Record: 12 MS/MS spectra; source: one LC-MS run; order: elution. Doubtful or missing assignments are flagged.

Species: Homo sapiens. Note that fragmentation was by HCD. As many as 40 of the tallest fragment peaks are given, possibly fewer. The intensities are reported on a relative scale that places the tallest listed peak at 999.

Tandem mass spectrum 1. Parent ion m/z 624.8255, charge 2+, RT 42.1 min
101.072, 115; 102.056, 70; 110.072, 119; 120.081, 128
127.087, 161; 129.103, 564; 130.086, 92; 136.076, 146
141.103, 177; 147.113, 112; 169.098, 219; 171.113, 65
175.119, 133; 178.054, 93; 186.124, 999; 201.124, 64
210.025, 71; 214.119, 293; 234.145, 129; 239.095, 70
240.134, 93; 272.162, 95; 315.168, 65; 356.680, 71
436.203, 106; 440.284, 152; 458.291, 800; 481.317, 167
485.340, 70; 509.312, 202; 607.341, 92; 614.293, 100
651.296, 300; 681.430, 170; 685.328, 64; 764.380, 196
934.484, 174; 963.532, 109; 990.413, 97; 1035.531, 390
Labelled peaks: y1 at 147.113, y2 at 234.145, y4 at 436.203, y6 at 651.296, y7 at 764.380, y9 at 934.484, y10 at 1035.531, b2 at 214.119, b3 at 315.168, y1-H2O at 129.103, y1-NH3 at 130.086, a2 at 186.124, TGL internal at 272.162, imm Q at 101.072
Possible peptides:
- NVTGLLSQSDSK [almost certain]

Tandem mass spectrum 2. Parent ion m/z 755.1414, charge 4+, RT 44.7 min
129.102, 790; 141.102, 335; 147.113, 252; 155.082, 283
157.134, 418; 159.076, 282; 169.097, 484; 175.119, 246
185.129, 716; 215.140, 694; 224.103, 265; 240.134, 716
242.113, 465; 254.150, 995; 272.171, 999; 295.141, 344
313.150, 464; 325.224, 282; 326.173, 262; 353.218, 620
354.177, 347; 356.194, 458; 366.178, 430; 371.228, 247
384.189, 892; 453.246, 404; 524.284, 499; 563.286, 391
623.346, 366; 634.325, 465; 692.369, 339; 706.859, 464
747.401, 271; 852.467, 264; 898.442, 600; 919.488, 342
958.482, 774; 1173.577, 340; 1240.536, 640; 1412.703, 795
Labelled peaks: y9 at 958.482, y12 at 1173.577, y15 at 1412.703, y15^2 at 706.859, y20^2 at 898.442, b2 at 185.129, b4 at 371.228, b3-H2O at 254.150, b4-H2O at 353.218, a2 at 157.134, PGS-H2O internal at 224.103, AAP internal at 240.134, PGS internal at 242.113, APGS internal at 313.150, PAGGA internal at 354.177, PGSAA internal at 384.189, PAGGAV internal at 453.246
Possible peptides:
- LASVPAGGAVAVSAAPGSAAPAAGSAPAAAEEKKD [about even]

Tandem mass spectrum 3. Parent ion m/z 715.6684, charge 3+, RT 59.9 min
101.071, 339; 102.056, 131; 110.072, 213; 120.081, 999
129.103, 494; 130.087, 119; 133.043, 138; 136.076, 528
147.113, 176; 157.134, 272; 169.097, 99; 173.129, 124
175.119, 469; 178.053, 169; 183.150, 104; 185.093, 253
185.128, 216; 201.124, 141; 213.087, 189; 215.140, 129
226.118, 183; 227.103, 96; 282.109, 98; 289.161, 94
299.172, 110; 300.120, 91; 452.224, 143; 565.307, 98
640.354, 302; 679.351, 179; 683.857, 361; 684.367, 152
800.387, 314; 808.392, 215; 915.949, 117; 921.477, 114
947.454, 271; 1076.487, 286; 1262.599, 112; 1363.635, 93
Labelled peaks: y1 at 175.119, y6 at 640.354, y7 at 800.387, y8 at 947.454, y9 at 1076.487, y11 at 1262.599, y12 at 1363.635, b2 at 213.087, b3 at 300.120, b3-H2O at 282.109, a2 at 185.093, PA internal at 169.097, SL-CO internal at 173.129, SL internal at 201.124, LT internal at 215.140, GPA internal at 226.118, imm E at 102.056, imm H at 110.072, imm F at 120.081, imm C(cam) at 133.043
Possible peptides:
- DPSGPAGSLTSVEFC(cam)GGTHLR [highly likely]

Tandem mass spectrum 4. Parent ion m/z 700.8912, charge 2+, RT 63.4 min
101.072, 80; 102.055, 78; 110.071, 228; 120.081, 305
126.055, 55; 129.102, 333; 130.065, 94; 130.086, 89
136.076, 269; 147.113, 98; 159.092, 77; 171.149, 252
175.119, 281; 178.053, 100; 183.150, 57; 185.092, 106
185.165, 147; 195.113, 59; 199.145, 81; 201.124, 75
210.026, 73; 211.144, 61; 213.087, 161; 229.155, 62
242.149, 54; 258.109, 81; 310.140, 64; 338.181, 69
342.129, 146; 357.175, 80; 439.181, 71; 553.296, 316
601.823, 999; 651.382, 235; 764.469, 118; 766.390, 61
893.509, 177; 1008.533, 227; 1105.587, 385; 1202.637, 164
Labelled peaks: y1 at 175.119, y2 at 338.181, y5 at 651.382, y6 at 764.469, y7 at 893.509, y8 at 1008.533, y9 at 1105.587, y9^2 at 553.296, y10 at 1202.637, y10^2 at 601.823, b2 at 199.145, a2 at 171.149, PD-CO internal at 185.092, PP internal at 195.113, TV internal at 201.124, PD internal at 213.087, PPD internal at 310.140, PDE internal at 342.129, PPDE internal at 439.181, imm E at 102.055, imm Y at 136.076
Possible peptides:
- VVPPDEITVIYR [almost certain]

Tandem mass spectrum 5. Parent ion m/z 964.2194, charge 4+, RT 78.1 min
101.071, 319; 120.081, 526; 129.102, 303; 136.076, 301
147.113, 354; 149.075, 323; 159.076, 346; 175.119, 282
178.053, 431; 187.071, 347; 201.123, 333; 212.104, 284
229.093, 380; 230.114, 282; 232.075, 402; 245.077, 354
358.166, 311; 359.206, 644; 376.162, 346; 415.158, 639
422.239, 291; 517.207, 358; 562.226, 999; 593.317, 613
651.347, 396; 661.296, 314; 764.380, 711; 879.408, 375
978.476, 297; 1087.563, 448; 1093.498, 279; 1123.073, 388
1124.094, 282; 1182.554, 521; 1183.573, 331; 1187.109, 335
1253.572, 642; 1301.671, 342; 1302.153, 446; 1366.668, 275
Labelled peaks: y1 at 147.113, y3 at 422.239, y6 at 651.347, y10 at 1182.554, y11 at 1253.572, y12 at 1366.668, a1 at 129.102, ASA-H2O internal at 212.104, ASA internal at 230.114, imm Q at 101.071, imm F at 120.081
Possible peptides:
- (carb)-LQDPQATVASAC(cam)RFALRMC(cam)GPNLAC(cam)EELSAAFQK [about even]

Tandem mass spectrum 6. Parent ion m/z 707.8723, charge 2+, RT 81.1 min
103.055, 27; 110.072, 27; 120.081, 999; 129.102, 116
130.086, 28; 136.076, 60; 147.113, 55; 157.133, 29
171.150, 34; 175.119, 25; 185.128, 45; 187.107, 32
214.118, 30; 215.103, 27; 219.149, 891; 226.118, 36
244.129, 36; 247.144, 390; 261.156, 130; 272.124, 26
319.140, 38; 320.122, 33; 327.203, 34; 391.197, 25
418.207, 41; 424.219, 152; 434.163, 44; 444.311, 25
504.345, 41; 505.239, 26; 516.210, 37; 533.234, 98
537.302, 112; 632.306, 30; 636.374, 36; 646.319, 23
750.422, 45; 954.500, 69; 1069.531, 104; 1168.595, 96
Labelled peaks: y1 at 147.113, y2 at 261.156, y3 at 424.219, y4 at 537.302, y5 at 636.374, y8 at 954.500, y9 at 1069.531, y10 at 1168.595, b2 at 247.144, y1-H2O at 129.102, y1-NH3 at 130.086, y2-NH3 at 244.129, a2 at 219.149, VD-CO internal at 187.107, NV internal at 214.118, VD internal at 215.103, VDG internal at 272.124, GFN internal at 319.140, DGF internal at 320.122, NVL internal at 327.203, LYN internal at 391.197, GFNV internal at 418.207, DGFN internal at 434.163, imm F at 120.081, imm Y at 136.076
Possible peptides:
- FVVDGFNVLYNK [almost certain]

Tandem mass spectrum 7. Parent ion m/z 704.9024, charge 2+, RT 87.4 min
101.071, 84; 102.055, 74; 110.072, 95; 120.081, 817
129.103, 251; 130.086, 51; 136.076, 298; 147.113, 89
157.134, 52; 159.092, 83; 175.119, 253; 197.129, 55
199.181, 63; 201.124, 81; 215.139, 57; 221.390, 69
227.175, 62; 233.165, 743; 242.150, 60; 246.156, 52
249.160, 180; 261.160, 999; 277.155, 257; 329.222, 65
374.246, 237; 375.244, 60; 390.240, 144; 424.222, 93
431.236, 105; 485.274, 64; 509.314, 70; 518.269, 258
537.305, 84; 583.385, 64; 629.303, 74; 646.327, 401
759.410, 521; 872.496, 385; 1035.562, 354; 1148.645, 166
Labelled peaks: y1 at 175.119, y2 at 246.156, y4 at 431.236, y5 at 518.269, y6 at 646.327, y7 at 759.410, y8 at 872.496, y9 at 1035.562, y10 at 1148.645, b2 at 261.160, b3 at 374.246, b4 at 537.305, y6-NH3 at 629.303, a2 at 233.165, a4 at 509.314, LL-CO internal at 199.181, LL internal at 227.175, LQ internal at 242.150, LY-CO internal at 249.160, LY internal at 277.155, LYL internal at 390.240, FLY internal at 424.222, imm Q at 101.071, imm F at 120.081, imm Y at 136.076
Possible peptides:
- LFLYLLQSGQAR [almost certain]

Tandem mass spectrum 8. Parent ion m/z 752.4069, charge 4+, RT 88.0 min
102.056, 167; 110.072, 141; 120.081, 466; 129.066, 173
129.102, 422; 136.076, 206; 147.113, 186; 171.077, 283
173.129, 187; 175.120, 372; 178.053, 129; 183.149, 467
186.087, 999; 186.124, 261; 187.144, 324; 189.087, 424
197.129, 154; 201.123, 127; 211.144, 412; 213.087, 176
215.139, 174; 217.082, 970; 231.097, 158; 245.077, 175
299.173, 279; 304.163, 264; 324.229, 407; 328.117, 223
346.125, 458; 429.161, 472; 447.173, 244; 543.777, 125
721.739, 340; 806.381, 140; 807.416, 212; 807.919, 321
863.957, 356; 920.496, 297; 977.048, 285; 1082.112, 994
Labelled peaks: y1 at 175.120, y2 at 304.163, y9^2 at 543.777, y14^2 at 807.416, y15^2 at 863.957, y16^2 at 920.496, y17^2 at 977.048, y19^2 at 1082.112, y19^3 at 721.739, b2 at 217.082, b3 at 346.125, b4 at 447.173, b3-H2O at 328.117, b4-H2O at 429.161, a2 at 189.087, IS-CO internal at 173.129, PI-CO internal at 183.149, AN internal at 186.087, TI-CO internal at 187.144, VP internal at 197.129, IS internal at 201.123, PI internal at 211.144, ET-H2O internal at 213.087, TI internal at 215.139, ET internal at 231.097, DE internal at 245.077, IAN internal at 299.173, PIL internal at 324.229, imm E at 102.056, y14^2 13C at 807.919
Possible peptides:
- TDETIANVPILILGNKIDRPEAISEER [highly likely]

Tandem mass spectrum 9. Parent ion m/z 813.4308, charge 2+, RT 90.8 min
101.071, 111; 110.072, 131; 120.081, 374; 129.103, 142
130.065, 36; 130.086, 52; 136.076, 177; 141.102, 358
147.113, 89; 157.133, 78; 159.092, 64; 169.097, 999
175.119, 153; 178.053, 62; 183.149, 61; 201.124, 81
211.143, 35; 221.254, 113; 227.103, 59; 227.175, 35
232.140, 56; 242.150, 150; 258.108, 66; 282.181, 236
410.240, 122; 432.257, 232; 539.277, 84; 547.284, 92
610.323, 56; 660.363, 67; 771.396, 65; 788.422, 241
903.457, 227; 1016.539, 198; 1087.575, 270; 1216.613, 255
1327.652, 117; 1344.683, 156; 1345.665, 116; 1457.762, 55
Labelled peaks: y1 at 175.119, y2 at 232.140, y4 at 432.257, y5 at 547.284, y6 at 660.363, y7 at 788.422, y8 at 903.457, y9 at 1016.539, y10 at 1087.575, y11 at 1216.613, y12 at 1344.683, y13 at 1457.762, b2 at 169.097, b3 at 282.181, b4 at 410.240, b5 at 539.277, b6 at 610.323, y7-NH3 at 771.396, y12-NH3 at 1327.652, a2 at 141.102, SL internal at 201.124, IQ internal at 242.150, QE internal at 258.108, imm Q at 101.071
Possible peptides:
- PAIQEALDQLDSLGR [almost certain]

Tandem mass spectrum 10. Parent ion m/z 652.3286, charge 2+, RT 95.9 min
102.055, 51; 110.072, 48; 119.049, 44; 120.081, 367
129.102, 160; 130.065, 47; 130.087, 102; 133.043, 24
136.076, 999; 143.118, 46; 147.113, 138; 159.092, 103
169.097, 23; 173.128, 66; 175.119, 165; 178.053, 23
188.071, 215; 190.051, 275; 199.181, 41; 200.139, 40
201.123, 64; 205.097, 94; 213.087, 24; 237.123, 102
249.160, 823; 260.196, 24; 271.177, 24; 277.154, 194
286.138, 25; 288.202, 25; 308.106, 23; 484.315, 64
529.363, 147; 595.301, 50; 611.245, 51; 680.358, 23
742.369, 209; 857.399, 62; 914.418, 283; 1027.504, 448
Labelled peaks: y1 at 175.119, y2 at 288.202, y4 at 595.301, y5 at 742.369, y6 at 857.399, y7 at 914.418, y8 at 1027.504, b2 at 277.154, y2-NH3 at 271.177, a2 at 249.160, LGD internal at 286.138, FC(cam) internal at 308.106, imm F at 120.081, imm C(cam) at 133.043, imm Y at 136.076
Possible peptides:
- YILGDFC(cam)FLR [almost certain]

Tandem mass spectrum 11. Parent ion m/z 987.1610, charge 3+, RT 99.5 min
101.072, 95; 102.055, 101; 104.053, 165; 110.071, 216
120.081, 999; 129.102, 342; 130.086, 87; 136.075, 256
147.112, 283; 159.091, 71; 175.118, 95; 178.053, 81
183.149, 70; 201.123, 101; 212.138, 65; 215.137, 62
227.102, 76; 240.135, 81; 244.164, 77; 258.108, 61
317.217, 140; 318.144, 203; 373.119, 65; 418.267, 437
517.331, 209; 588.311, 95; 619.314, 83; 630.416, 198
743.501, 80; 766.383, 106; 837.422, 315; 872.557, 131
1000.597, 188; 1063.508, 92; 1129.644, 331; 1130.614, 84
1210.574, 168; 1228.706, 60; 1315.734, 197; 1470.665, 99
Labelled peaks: y1 at 147.112, y3 at 317.217, y4 at 418.267, y5 at 517.331, y6 at 630.416, y7 at 743.501, y8 at 872.557, y9 at 1000.597, y10 at 1129.644, y11 at 1228.706, y12 at 1315.734, y1-H2O at 129.102, y1-NH3 at 130.086, y4-NH3^2 at 201.123, PE internal at 227.102, EQ internal at 258.108, MSV internal at 318.144, PIHAEA internal at 619.314, imm Q at 101.072, imm E at 102.055, imm M at 104.053, imm H at 110.071, imm F at 120.081
Possible peptides:
- (carb)-FAPIHAEAPEFMEMSVEQEILVTGIK [highly likely]

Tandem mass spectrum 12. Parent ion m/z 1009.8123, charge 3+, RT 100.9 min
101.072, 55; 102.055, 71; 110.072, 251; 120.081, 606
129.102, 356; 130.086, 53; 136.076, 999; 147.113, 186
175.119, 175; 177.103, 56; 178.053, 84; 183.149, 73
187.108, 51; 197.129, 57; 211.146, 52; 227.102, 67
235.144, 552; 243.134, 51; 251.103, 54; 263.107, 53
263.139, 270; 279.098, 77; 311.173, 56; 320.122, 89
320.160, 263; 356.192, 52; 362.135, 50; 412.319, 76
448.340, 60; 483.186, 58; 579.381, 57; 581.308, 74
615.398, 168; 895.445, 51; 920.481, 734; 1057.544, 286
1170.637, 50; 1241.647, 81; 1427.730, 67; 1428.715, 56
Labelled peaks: y1 at 175.119, y5 at 581.308, y8 at 920.481, y9 at 1057.544, y10 at 1170.637, y13 at 1427.730, y16^2 at 895.445, b2 at 263.139, b3 at 320.160, a2 at 235.144, PE internal at 227.102, EI internal at 243.134, DY-CO internal at 251.103, DY internal at 279.098, GFD internal at 320.122, YGFD internal at 483.186, imm Q at 101.072, imm E at 102.055, imm H at 110.072, imm F at 120.081, imm Y at 136.076
Possible peptides:
- VYGFDYDYTLAQYADALHPEIFSTAR at M+1 [highly likely]